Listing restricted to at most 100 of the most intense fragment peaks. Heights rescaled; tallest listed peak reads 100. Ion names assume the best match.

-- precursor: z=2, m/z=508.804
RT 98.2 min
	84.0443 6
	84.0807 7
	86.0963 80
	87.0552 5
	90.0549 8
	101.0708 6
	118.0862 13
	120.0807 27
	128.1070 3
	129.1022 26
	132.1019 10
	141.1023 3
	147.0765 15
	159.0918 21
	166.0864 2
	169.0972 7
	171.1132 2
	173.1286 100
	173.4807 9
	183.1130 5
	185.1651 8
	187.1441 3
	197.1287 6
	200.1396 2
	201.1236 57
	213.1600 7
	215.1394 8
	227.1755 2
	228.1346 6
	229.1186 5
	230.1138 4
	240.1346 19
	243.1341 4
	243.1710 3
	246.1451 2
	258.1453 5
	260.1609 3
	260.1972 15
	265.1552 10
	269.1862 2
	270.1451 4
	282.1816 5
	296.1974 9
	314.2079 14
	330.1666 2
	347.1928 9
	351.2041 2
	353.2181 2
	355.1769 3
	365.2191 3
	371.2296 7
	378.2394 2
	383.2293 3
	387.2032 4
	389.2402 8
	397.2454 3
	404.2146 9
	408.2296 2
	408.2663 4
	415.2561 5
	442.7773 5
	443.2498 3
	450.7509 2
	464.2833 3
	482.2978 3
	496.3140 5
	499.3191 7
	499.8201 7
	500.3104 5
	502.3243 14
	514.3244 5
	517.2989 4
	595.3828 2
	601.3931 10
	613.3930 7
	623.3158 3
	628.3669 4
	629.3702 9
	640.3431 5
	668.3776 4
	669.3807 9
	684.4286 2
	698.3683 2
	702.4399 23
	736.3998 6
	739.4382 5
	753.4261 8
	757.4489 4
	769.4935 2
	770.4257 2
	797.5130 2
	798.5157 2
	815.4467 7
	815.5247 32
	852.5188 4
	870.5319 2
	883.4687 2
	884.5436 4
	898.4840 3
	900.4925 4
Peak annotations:
| m/z | ion |
|---|---|
| 86.0963 | immonium L/I |
| 90.0549 | y1 |
| 147.0765 | y2 |
| 185.1651 | a2 |
| 213.1600 | b2 |
| 240.1346 | int LGS-H2O |
| 258.1453 | int LGS |
| 260.1609 | y3 |
| 282.1816 | b3-H2O |
| 347.1928 | y4 |
| 371.2296 | int SLLG |
| 404.2146 | y5 |
| 482.2978 | b5-H2O |
| 500.3104 | b5 |
| 517.2989 | y6 |
| 595.3828 | b6-H2O |
| 613.3930 | b6 |
| 739.4382 | b8-H2O |
| 757.4489 | b8 |
| 852.5188 | b9-H2O |
| 870.5319 | b9 |
Top candidate: VLSSLLGSLGA
Est. probability: 99%
Close rivals: -
Elemental formula: C45H81N11O15
Calculated monoisotopic mass: 1015.5914 Da
Intensity explained: 24%
Cleavages seen: 7 of 10
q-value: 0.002
Source protein: Large proline-rich protein BAG6 (BAG6, P46379)
Organism: Homo sapiens
Probably mixed in: SLLTVIEKL, 2+, precursor 508.32. Ions: y1 132.1019, b2 201.1236, y2 260.1972, b3 314.2079, y3 389.2402, b4 415.2561, y4 502.3243, b5 514.3244, y5 601.3931, y6 702.4399, y7 815.5247, b8 884.5436

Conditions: In terms of species, the sample is from Homo sapiens. Conditions of this sample: run type: fraction series; strain: SK-N-MC expressing HLA-A*02:01; material: cells; health: Ewing sarcoma; treatment: interferon gamma; dose: 100 IU/mL; time: 24 h; extract: HLA class I peptides (bb7.2 immunoprecipitation); fraction: 2. Digestion enzyme: none used. Spectra were acquired by HCD fragmentation; the instrument was Orbitrap Fusion.